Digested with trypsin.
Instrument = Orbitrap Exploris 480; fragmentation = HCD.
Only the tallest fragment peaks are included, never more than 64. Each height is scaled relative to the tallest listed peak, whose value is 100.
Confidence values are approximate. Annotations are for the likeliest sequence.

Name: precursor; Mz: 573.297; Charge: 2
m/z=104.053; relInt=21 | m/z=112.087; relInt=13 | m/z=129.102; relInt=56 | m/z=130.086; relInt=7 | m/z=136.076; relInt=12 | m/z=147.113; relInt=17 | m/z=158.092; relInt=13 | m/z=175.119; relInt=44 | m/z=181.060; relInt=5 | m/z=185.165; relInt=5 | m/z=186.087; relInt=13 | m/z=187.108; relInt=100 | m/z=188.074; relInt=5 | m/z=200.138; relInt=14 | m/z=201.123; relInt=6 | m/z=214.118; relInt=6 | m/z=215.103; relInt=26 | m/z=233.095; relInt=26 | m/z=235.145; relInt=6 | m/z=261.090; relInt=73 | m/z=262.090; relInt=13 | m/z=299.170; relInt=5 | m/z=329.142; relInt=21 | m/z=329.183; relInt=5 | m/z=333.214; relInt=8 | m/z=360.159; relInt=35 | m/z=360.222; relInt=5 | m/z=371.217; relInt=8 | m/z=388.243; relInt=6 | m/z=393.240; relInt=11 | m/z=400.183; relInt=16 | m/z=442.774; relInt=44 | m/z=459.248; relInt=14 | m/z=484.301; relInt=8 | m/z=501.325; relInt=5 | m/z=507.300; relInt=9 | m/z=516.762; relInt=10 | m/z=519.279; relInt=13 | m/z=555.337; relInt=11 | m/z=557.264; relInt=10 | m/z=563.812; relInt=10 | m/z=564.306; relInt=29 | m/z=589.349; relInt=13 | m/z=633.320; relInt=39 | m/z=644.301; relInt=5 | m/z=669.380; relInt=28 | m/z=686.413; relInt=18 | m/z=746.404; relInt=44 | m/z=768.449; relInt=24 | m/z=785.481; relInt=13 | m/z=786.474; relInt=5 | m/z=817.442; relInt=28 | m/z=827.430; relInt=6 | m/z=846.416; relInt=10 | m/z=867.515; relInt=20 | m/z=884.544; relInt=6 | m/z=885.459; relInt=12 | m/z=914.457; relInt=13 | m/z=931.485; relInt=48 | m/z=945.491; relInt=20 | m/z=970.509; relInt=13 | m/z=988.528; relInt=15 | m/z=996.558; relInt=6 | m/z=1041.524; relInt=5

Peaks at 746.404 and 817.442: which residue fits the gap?
The peaks are 71.038 apart, matching alanine (A) with residue mass 71.037.

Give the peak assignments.
129.102 -> y1-H2O | 130.086 -> y1-NH3 | 147.113 -> y1 | 187.108 -> a2 | 215.103 -> b2 | 299.170 -> internal-NAL | 329.142 -> b3 | 333.214 -> y3 | 400.183 -> b4 | 519.279 -> y5 | 633.320 -> y6 | 746.404 -> y7 | 817.442 -> y8 | 914.457 -> y9-NH3 | 931.485 -> y9

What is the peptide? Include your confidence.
{"DVNALNGESVK": 0.90}

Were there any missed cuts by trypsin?
No.

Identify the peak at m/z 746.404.
m/z 746.404 is labelled y7, which refers to the last 7 residues (LNGESVK), charge 1+.

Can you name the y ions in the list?
y1, y3, y5, y6, y7, y8 and y9.

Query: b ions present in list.
b2, b3 and b4.